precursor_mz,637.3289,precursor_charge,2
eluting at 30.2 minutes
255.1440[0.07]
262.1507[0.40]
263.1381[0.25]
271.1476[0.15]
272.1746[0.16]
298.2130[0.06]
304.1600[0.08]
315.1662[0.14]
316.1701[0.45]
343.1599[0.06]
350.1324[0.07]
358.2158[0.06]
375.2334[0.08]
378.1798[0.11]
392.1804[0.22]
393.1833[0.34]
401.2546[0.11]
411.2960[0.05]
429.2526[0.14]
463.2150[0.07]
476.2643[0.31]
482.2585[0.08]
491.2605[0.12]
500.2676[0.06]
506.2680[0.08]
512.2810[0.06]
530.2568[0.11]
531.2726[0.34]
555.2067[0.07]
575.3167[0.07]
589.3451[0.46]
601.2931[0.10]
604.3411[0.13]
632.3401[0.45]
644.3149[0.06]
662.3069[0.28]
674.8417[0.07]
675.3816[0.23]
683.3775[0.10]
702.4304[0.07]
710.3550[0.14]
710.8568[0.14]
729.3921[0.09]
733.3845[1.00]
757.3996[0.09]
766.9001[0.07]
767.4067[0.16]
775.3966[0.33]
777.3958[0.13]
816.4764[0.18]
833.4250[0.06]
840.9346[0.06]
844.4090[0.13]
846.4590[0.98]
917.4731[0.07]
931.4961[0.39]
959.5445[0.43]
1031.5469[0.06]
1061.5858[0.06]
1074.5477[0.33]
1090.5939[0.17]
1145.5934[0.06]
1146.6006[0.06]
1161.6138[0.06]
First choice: GADVDNILGFPR (confidence 99%)
Modifications: none
Precursor mass error: -2.4 ppm
Intensity explained: 17%
Bonds covered: 7 of 11
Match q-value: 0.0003
Order not shown by the fragments: G1-A2, D3-V4, G9-F10, P11-R12
Ion assignments:
255.1440  y2-NH3
272.1746  y2
315.1662  a4
343.1599  b4
476.2643  y4
555.2067  b6-NH3
589.3451  y5
702.4304  y6
816.4764  y7
931.4961  y8
1145.5934  y10
1146.6006  y10 M+1

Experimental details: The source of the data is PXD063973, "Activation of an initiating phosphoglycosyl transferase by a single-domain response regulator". Sample from Myxococcus xanthus DK 1622. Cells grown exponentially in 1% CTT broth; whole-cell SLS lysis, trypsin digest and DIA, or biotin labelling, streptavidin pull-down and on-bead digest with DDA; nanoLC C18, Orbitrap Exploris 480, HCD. Conditions of this sample: strain: DK1622 background; material: cells. Digestion enzyme: trypsin. Peptides were fragmented with HCD and the spectra were recorded on Orbitrap Exploris 480.